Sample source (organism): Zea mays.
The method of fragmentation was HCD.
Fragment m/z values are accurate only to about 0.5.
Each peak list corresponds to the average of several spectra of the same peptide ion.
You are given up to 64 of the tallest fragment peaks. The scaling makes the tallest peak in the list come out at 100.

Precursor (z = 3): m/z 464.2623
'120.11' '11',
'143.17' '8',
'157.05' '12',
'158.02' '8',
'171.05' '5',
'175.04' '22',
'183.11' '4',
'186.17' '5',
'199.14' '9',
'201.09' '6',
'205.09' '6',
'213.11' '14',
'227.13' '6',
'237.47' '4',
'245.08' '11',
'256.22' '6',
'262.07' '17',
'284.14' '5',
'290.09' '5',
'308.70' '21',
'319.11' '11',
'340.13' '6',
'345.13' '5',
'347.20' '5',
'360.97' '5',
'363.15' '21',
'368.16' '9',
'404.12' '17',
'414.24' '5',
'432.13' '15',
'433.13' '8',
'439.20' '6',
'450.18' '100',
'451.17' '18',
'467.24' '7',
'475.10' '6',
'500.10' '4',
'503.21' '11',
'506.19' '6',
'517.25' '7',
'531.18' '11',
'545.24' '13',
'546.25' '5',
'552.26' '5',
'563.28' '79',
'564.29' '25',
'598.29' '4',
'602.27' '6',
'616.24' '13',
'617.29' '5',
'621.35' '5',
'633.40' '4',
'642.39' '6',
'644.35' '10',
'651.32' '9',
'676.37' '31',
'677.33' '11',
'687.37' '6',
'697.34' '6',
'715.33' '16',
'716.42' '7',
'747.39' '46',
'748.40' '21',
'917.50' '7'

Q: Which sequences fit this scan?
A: VLGGM[Oxidation]GIAILSTSR
Reliability: 0.99
Lower-ranked matches: -

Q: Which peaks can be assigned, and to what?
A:
m/z 450.18: y4
m/z 563.28: y5
m/z 747.39: y7
m/z 676.37: y6
m/z 564.29: y5 13C
m/z 175.04: y1
m/z 748.40: y7 13C
m/z 363.15: y3
m/z 451.17: y4 13C
m/z 262.07: y2
m/z 715.33: b8
m/z 432.13: y4-H2O
m/z 213.11: b2
m/z 545.24: y5-H2O
m/z 157.05: y1-H2O
m/z 503.21: a6
m/z 245.08: y2-NH3
m/z 677.33: y6 13C
m/z 531.18: b6
m/z 644.35: b7
m/z 716.42: b8 13C
m/z 917.50: y9
m/z 697.34: b8-H2O
m/z 345.13: y3-H2O

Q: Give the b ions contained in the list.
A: b2, b6, b7 and b8.

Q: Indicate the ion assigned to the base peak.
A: The ion y4 gives the peak at m/z 450.18; it corresponds to the last 4 residues (STSR), charge 1+.

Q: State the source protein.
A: Small ribosomal subunit protein uS8c (rps8, P08530), residues 101 to 114.